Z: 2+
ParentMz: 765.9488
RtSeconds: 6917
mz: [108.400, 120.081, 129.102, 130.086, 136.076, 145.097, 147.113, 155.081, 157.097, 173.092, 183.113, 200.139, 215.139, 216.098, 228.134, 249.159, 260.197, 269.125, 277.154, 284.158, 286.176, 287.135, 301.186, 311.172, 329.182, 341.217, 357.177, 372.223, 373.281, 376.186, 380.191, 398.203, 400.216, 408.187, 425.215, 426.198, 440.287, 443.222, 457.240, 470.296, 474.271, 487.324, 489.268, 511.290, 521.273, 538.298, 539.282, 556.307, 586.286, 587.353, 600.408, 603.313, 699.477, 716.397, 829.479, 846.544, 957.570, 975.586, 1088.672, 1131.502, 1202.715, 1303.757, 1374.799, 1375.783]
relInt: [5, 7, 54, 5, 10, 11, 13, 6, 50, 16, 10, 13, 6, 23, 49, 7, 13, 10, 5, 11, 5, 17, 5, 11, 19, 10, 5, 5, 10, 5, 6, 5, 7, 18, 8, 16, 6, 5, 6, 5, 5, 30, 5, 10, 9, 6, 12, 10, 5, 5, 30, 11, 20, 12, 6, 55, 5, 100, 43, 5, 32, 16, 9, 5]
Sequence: GVATNIEFVINLLK
Match confidence: very high, 99%
Alternative assignments: -
Modified residues: none
Elemental formula: C71H119N17O20
Calculated monoisotopic mass: 1529.8817 Da
Error: +0.9 ppm
Intensity explained: 82%
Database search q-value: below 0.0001
Organism: Paracoccus denitrificans
Observed mass: 1529.883 Da
Fragment assignments:
147.11,y1
260.20,y2
373.28,y3
487.32,y4
600.41,y5
699.48,y6
846.54,y7
975.59,y8
1088.67,y9
1202.72,y10
1303.76,y11
1374.80,y12
157.10,b2
228.13,b3
329.18,b4
443.22,b5
556.31,b6
130.09,y1-NH3
470.30,y4-NH3
957.57,y8-H2O
311.17,b4-H2O
425.22,b5-H2O
426.20,b5-NH3
538.30,b6-H2O
539.28,b6-NH3
129.10,a2
200.14,a3
301.19,a4
145.10,int AT-CO
155.08,int AT-H2O
173.09,int AT
216.10,int TN
269.13,int ATN-H2O
287.14,int ATN
341.22,int INL
357.18,int NIE
376.19,int EFV
400.22,int ATNI
440.29,int VINL
474.27,int FVIN
489.27,int IEFV
120.08,immonium F

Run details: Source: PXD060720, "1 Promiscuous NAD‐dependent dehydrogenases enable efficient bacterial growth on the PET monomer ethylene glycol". The origin of the sample is Paracoccus denitrificans SD1. The enzyme used for digestion was trypsin. Run on Orbitrap Exploris 480, fragmented with HCD.